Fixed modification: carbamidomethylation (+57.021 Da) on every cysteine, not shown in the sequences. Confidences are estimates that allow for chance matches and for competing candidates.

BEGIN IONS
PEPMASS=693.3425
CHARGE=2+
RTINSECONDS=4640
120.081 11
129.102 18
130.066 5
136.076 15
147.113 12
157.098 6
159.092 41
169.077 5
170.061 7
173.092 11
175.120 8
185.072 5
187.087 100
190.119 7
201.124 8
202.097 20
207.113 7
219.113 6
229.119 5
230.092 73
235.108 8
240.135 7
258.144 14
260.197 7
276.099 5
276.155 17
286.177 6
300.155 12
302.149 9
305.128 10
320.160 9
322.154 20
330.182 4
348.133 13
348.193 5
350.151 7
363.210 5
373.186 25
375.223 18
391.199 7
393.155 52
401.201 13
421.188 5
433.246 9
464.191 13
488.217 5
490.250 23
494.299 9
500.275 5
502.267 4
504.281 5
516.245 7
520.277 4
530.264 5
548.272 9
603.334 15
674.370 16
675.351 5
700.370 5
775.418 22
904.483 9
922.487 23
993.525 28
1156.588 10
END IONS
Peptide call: (carb)-WYAFTALDVEK
Chance of being right: 99%
Modifications: carbamylation on the N-terminus | Elemental formula: C66H92N14O19 | Calculated mass: 1384.6663 Da | Precursor mass error: +3.0 ppm | Intensity explained: 64% | Protein: Differentially expressed in FDCP 6 homolog (DEF6, Q9H4E7) | Position in protein: 12-22 | Order not shown by the fragments: none
Peak annotations:
230.09,b1
393.16,b2
159.09,immonium W
993.53,y9
922.49,y8
490.25,y4
775.42,y7
202.10,a1
375.22,y3
129.10,y1-H2O
276.16,y2
674.37,y6
603.33,y5
136.08,immonium Y
258.14,y2-H2O
464.19,b3
401.20,TALD internal
147.11,y1
300.16,ALD internal
173.09,TA internal
120.08,immonium F
1156.59,y10
302.15,AFT-H2O internal
320.16,AFT internal
904.48,y8-H2O
433.25,FTAL internal
235.11,YA internal
201.12,LD-CO internal
391.20,AFTA internal
207.11,YA-CO internal
286.18,TAL internal
219.11,AF internal
229.12,LD internal

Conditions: Sample organism: Homo sapiens. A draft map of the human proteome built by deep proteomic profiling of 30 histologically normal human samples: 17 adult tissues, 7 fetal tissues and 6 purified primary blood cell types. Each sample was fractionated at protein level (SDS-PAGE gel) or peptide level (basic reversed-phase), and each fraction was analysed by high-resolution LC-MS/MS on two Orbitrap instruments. Recorded for this sample: clinical group: histologically normal; time: adult; material: CD4+ T cells; extract: basic reversed-phase peptide fractionation; method: basic reversed-phase fractionation, LTQ Orbitrap Elite; fraction: 15. Fragmented by HCD.